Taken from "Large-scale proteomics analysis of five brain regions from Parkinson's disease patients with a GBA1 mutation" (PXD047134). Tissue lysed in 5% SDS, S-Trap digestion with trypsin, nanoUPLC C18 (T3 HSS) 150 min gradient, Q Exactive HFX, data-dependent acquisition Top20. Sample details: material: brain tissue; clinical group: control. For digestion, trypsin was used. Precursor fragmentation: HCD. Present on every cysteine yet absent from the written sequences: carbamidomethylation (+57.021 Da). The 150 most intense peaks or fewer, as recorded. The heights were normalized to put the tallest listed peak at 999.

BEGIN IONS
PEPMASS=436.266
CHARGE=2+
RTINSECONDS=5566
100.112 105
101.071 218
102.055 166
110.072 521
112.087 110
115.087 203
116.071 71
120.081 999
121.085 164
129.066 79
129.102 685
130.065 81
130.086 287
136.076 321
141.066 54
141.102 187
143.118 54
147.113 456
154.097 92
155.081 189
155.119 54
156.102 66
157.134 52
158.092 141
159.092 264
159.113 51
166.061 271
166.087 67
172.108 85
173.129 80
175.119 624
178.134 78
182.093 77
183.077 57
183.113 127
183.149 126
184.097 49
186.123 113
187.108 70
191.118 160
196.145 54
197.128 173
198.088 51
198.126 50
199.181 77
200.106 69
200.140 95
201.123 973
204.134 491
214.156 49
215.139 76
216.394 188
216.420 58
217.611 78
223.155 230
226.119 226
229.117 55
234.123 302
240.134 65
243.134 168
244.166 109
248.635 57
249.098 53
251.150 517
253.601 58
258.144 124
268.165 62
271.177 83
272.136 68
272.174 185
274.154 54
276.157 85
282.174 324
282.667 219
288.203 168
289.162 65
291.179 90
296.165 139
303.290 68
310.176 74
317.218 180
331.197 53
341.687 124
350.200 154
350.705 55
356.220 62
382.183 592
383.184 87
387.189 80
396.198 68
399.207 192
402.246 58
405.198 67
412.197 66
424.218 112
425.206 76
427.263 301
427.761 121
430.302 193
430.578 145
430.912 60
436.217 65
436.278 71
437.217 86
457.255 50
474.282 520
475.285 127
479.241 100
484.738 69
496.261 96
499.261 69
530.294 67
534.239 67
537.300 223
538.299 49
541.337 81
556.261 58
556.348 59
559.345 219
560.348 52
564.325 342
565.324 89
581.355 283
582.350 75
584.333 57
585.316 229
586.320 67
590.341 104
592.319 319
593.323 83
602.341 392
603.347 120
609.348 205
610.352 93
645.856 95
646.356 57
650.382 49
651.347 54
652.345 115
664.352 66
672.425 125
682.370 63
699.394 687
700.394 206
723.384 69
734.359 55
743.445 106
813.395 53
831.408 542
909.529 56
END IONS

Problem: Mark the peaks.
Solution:
y1 +K: 147.113
y2 +G: 204.134
y3 +L: 317.218
y4 +L: 430.302
y5 +E: 559.345
y6 +L: 672.425
y1-H2O: 129.102
y1-NH3: 130.086
y2-H2O: 186.123
y2-NH3: 187.108
y5-H2O: 541.337
b2-H2O: 182.093
b2-NH3: 183.077
b4-H2O: 424.218
b4-NH3: 425.206
b5-H2O: 537.300
b6-H2O: 650.382
a1: 101.071
a2: 172.108
precursor-H2O 2+: 427.263
Imm-E: 102.055
b5-H2O isotope: 538.299
y5 isotope: 560.348

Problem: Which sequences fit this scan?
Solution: QALELLGK
Confidence: 99%
Likely co-fragmented peptide: DLLHPSLEEEK, charge 3, m/z 437.23; its peaks: b2 229.117, y2 276.157, y3 405.198, y4 534.239, y6 734.359, y7 831.408